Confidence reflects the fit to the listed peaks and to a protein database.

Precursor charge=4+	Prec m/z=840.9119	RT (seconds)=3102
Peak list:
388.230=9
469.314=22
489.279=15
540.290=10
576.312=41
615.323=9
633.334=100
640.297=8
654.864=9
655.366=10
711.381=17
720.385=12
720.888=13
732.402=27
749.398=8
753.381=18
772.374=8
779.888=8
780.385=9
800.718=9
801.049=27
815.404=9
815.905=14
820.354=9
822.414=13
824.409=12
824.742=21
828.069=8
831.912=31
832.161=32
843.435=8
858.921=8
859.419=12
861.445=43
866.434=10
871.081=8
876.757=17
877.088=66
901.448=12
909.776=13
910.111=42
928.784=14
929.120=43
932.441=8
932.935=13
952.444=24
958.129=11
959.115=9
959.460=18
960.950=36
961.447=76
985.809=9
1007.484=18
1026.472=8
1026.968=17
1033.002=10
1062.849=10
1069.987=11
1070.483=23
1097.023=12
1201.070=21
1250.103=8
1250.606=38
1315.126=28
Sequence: KLNIPADQVELSMGM[Oxidation]SADFQ[Deamidated]HAVEVGSTNVR
Confidence: 0.80
Measured neutral mass: 3359.618 Da
Peak identities:
* 388.23 = y3
* 469.31 = b4
* 489.28 = y4
* 576.31 = y5
* 615.32 = y6-H2O
* 633.33 = y6
* 640.30 = int PADQVE
* 654.86 = b12^2+
* 655.37 = b12^2+ iso1
* 711.38 = b13-H2O^2+
* 720.39 = b13^2+
* 720.89 = b13^2+ iso1
* 732.40 = y7
* 780.39 = y14^2+
* 801.05 = b22^3+
* 815.91 = y15^2+
* 822.41 = b15^2+
* 843.44 = y8-H2O
* 859.42 = y16^2+
* 861.45 = y8
* 877.09 = b24^3+
* 901.45 = b17^2+
* 910.11 = b25^3+
* 929.12 = b26^3+
* 932.44 = y26^3+
* 932.94 = y17^2+
* 952.44 = y18-H2O^2+
* 958.13 = b27^3+
* 961.45 = y18^2+
* 1026.97 = y19^2+
* 1062.85 = b30^3+
* 1070.48 = y20^2+
* 1097.02 = b20^2+
* 1201.07 = b22^2+
* 1250.61 = b23^2+
* 1315.13 = b24^2+

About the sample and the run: The sample analysed here came from Homo sapiens. The sample: treatment: DSSO cross-linking. Cleaved with trypsin. The fragmentation method was CID, and the measurements were made on Orbitrap Fusion ETD.